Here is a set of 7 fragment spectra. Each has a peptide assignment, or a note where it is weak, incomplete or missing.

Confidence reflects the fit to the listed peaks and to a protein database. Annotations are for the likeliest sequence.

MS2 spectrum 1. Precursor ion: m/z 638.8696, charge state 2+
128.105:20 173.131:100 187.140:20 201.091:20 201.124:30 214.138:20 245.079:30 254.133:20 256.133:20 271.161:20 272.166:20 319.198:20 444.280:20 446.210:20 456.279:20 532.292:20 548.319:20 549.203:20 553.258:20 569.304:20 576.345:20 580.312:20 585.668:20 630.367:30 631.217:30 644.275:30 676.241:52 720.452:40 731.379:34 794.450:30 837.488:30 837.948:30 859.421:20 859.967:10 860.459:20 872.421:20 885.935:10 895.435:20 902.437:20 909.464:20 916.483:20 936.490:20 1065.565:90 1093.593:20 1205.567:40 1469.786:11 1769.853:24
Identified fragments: nothing assigned
Proposed sequence: unidentified
Precursor neutral mass: 1275.725 Da

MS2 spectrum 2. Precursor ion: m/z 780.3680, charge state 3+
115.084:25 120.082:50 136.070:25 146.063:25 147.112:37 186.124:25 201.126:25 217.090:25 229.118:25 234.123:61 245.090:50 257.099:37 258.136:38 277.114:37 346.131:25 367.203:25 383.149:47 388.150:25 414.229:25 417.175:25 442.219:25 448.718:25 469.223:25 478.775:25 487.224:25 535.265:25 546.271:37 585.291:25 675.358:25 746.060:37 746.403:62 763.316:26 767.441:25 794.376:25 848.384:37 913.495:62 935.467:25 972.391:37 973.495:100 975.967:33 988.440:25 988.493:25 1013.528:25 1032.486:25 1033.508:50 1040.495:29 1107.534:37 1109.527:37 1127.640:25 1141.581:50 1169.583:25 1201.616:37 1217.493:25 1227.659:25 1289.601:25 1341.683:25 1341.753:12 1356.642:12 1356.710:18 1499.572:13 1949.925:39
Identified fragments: nothing assigned
Proposed sequence: no reliable match
Precursor neutral mass: 2338.082 Da

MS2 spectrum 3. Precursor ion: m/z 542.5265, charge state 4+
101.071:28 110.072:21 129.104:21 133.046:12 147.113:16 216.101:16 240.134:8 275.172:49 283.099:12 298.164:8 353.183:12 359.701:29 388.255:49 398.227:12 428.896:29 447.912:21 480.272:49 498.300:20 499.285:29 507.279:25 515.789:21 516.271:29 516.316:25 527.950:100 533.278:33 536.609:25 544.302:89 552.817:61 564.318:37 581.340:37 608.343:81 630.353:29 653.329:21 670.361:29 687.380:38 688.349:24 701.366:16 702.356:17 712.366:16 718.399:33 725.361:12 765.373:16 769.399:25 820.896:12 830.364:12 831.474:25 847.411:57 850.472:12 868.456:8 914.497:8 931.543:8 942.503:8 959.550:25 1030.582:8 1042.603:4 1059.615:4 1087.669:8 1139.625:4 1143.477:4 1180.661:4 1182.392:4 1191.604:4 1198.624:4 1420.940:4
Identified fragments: nothing assigned
Proposed sequence: unidentified
Precursor neutral mass: 2166.077 Da

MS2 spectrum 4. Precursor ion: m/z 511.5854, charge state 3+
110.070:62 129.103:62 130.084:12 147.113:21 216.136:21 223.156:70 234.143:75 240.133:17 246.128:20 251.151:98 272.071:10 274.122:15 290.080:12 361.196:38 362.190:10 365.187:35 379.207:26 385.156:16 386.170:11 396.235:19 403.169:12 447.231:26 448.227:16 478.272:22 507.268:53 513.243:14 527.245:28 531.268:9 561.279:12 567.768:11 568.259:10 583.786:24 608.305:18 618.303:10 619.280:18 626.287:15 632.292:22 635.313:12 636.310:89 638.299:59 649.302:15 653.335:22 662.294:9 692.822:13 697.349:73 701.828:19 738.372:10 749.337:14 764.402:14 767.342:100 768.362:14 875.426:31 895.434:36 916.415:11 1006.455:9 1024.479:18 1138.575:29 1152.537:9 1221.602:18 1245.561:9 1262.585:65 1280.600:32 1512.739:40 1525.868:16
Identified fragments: nothing assigned
Proposed sequence: unknown
Precursor neutral mass: 1531.734 Da

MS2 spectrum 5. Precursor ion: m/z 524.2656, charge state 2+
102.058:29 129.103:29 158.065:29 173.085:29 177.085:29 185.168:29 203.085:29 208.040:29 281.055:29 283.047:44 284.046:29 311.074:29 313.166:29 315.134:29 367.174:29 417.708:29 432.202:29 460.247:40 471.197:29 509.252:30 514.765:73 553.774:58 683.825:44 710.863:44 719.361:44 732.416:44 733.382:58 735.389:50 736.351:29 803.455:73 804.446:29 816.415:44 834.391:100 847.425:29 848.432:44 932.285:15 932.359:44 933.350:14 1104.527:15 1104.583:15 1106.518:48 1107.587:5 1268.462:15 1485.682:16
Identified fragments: nothing assigned
Proposed sequence: no reliable match
Precursor neutral mass: 1046.517 Da

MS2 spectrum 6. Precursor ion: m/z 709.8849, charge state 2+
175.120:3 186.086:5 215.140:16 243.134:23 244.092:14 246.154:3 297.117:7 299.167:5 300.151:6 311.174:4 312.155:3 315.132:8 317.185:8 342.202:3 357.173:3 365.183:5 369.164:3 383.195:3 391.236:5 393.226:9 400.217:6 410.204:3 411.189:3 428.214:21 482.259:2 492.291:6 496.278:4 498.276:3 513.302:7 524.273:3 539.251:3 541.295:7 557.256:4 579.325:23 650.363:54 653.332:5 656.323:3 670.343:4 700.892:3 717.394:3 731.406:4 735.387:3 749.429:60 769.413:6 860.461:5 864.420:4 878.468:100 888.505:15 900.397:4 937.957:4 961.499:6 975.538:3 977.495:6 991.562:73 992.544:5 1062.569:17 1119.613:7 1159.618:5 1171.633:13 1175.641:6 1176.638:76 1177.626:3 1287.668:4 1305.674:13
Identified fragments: GQ internal 186.09, a2 215.14, b2 243.13, b3 300.15, a4 400.22, b4-18 410.20, b4-17 411.19, b4 428.21, y8(2+) 496.28, a5 513.30, b5-17 524.27, b5 541.30, b6-18 670.34, precursor-18(2+) 700.89, y6 731.41, y7-18 860.46, y7 878.47, y8 991.56, y9 1119.61, y10-17 1159.62, y10 1176.64
Proposed sequence: EIGQLFDELRAK
Confidence: 0.20
Close rivals: EIQGLFDELRAK [0.20]; IEQGLFDELRAK [0.15]
The order of two neighbouring residues is in doubt.
Precursor neutral mass: 1417.755 Da

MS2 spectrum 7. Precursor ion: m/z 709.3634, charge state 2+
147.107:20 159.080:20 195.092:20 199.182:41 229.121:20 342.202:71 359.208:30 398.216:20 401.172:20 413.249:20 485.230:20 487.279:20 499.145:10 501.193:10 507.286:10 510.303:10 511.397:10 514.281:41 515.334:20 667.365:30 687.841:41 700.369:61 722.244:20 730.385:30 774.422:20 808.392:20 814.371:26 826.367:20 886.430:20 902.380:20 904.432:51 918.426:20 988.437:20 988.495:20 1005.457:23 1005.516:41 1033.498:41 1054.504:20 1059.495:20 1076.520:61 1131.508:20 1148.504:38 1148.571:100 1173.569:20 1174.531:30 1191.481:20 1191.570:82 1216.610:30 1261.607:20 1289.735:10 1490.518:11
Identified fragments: nothing assigned
Proposed sequence: none found
Precursor neutral mass: 1416.712 Da

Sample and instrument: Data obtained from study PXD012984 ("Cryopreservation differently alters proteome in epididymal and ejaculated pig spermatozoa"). The material is from Sus scrofa domesticus. The sample: material: spermatozoa. The peptides come from proteins digested with trypsin. Instrument: TripleTOF 5600.